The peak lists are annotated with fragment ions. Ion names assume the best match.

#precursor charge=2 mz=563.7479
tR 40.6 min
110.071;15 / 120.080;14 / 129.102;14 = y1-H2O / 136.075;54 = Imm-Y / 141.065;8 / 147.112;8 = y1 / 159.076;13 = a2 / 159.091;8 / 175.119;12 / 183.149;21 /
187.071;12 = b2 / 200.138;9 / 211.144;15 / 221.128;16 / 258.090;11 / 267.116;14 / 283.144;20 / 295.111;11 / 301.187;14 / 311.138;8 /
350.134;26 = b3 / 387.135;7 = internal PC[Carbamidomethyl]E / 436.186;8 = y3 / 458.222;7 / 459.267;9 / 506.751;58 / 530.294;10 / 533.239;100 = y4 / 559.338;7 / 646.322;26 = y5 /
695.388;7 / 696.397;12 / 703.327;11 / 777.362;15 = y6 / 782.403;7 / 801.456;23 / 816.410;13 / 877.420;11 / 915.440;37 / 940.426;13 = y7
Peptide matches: {"GEYMIPC[Carbamidomethyl]EK": "very strong, 99%"}
Mods: carbamidomethylation on C7
Monoisotopic mass: 1125.4835 Da
Error: -2.0 ppm
Intensity explained: 42%
Protein: Cathepsin D (CTSD, P07339)
Taxon: Homo sapiens
Residues whose order the peaks leave open: G1-E2, C7-E8

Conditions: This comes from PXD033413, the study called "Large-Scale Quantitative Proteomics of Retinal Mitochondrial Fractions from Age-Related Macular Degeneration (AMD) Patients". Species: Homo sapiens. Recorded for this sample: material: retinal pigment epithelium, organelle-enriched fraction; clinical group: no AMD (Minnesota Grading System stage 1). Protease: trypsin. Spectra from Orbitrap Fusion Lumos.